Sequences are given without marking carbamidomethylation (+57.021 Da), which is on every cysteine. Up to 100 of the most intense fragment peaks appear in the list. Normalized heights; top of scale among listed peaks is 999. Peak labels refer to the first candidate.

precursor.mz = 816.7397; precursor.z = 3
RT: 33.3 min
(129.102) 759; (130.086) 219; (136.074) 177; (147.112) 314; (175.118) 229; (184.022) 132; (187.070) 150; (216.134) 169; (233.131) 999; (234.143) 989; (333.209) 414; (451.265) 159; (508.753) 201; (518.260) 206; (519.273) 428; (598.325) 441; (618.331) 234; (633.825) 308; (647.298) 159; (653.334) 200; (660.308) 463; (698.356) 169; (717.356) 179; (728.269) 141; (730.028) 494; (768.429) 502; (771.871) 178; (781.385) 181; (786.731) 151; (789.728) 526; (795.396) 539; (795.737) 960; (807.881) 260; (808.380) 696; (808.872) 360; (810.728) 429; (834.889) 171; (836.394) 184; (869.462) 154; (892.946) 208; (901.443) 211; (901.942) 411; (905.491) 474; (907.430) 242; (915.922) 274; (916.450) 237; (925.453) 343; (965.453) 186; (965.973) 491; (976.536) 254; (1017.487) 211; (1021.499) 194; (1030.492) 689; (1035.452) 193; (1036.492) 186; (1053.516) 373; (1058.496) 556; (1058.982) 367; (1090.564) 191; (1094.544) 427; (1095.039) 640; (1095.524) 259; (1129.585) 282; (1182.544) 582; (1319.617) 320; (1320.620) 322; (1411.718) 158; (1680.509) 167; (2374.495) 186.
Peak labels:
m/z 129.10: y1-H2O
m/z 130.09: y1-NH3
m/z 136.07: immonium Y
m/z 147.11: y1
m/z 187.07: int GE
m/z 216.13: y2-H2O
m/z 233.13: a2
m/z 234.14: y2
m/z 333.21: y3
m/z 508.75: b8++
m/z 518.26: b4
m/z 519.27: y5
m/z 618.33: y6
m/z 633.83: b10++
m/z 647.30: b5
m/z 660.31: y12++
m/z 698.36: b11++
m/z 730.03: y19+++
m/z 771.87: y14-H2O++
m/z 810.73: parent-H2O+++
m/z 836.39: y15-NH3++
m/z 892.95: y16-NH3++
m/z 901.44: y16++
m/z 901.94: y16++ iso1
m/z 907.43: b15-NH3++
m/z 915.92: b15++
m/z 925.45: y9
m/z 965.45: b16++
m/z 965.97: y17++
m/z 1021.50: y18-H2O++
m/z 1030.49: y18++
m/z 1036.49: y10-NH3
m/z 1053.52: y10
m/z 1058.50: b18++
m/z 1094.54: y19++
m/z 1095.04: y19++ iso1
m/z 1129.59: b9
m/z 1182.54: y11
m/z 1319.62: y12
m/z 1320.62: y12 iso1
Peptide call: M[+15.9949]LKEELQQLHEQGSYVGEVSK (confidence 99%)
PTMs: oxidation on M1
Elemental formula: C105H170N28O37S
Cleavages seen: 14 of 20
From protein: 26S proteasome regulatory subunit 8 (rpt-6, Q9XTT9)
Position in protein: 68-88
Protein's organism: Caenorhabditis elegans
Neutral mass: 2447.197 Da
Stretches of unproven order: M1-L2, L6-Q8, G13-Y15, G17-E18

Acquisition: The sample was sourced from Caenorhabditis elegans. Recorded for this sample: material: embryos; treatment: heat stress (26 °C); extract: GFP-Trap immunoprecipitation. Proteins were cut into peptides with trypsin. Measured on Orbitrap Exploris 480 (HCD).